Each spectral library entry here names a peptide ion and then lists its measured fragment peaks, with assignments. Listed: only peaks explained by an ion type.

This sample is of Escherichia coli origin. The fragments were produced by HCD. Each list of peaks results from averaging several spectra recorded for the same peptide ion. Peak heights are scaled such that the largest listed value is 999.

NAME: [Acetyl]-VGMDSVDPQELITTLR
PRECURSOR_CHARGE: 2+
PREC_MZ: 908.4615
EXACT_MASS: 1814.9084
mz, Int., Annotation
101.072, 112, imm(Q)
171.113, 104, a2+
175.120, 225, y1+
181.098, 246, b2-H2O+
199.108, 286, b2+
226.119, 114, int(PQ)
288.203, 85, y2+
389.250, 82, y3+
445.175, 242, b4+
490.301, 229, y4+
514.193, 393, b5-H2O+
532.207, 157, b5+
535.812, 75, y9++
603.385, 72, y5+
613.271, 126, b6-H2O+
716.470, 90, y6+
899.450, 125, prec-H2O++
1070.620, 999, y9+
1185.648, 675, y10+
1284.705, 85, y11+
1371.729, 90, y12+
ID confidence: 99%

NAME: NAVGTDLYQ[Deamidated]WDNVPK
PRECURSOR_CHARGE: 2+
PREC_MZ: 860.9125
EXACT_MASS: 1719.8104
mz, Int., Annotation
129.103, 120, y1-H2O+
136.077, 50, imm(Y)
143.119, 36, int(AV-CO)
147.114, 100, y1+
157.098, 32, int(VG)
158.094, 553, a2+
159.094, 49, imm(W)
171.114, 36, int(AV)
186.089, 999, b2+
226.156, 136, y2-H2O+
244.167, 840, y2+
256.094, 42, int(GTD-H2O)
257.163, 66, a3+
267.147, 120, b3-H2O+
268.131, 194, b3-NH3+
274.105, 55, int(GTD)
285.158, 791, b3+
342.179, 83, b4+
343.236, 64, y3+
373.175, 98, int(VGTD)
387.191, 48, int(GTDL)
416.159, 41, int(WDN)
457.281, 148, y4+
515.229, 61, int(WDNV)
558.255, 39, b6+
572.309, 150, y5+
653.327, 33, b7-H2O+
654.323, 39, b7-NH3+
758.391, 219, y6+
870.419, 36, y7-NH3+
887.436, 234, y7+
1050.503, 339, y8+
1163.587, 158, y9+
1278.611, 145, y10+
1379.668, 82, y11+
1418.672, 86, y12-H2O+
1436.687, 519, y12+
1535.757, 85, y13+
ID confidence: 99%